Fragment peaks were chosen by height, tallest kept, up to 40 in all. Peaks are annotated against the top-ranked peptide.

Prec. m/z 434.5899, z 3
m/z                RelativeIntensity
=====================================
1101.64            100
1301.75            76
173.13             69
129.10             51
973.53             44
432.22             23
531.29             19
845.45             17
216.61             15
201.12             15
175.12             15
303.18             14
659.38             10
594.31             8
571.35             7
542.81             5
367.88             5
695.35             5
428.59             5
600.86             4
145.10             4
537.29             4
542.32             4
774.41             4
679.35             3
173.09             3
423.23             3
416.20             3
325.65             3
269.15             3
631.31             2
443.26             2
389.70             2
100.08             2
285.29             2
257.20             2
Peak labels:
m/z 175.12: y1 +R
m/z 303.18: y2 +Q
m/z 432.22: y3 +E
m/z 531.29: y4 +V
m/z 659.38: y5 +K
m/z 774.41: y6 +D
m/z 845.45: y7 +A
m/z 423.23: y7²⁺
m/z 1101.64: y9 +KK
m/z 367.88: y9³⁺
m/z 600.86: y10²⁺ +V
m/z 201.12: b2 +TV
m/z 542.32: y9-H2O²⁺
m/z 542.81: y9-NH3²⁺
m/z 173.13: a2
m/z 428.59: precursor-H2O³⁺
m/z 1301.75: precursor
m/z 257.20: internal KK
m/z 443.26: internal KKAD
Candidate: TVKKADKVEQR 99%
Mods: none | Chemical formula: C55H100N18O18 | Calculated mass: 1300.7463 Da | Precursor error: +1.2 ppm | Intensity explained: 71% | Protein: T-complex protein 1 subunit eta (CCT7, Q99832) | Location: 142-152 | Species: Homo sapiens | Precursor neutral mass: 1300.748 Da | Stretches of unproven order: none

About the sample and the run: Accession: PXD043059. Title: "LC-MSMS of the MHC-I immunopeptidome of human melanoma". Sample organism: Homo sapiens. Sample details: extract: MHC class I immunoprecipitated peptides. The peptides were measured without protease digestion. Mass spectrometer used: orbitrap.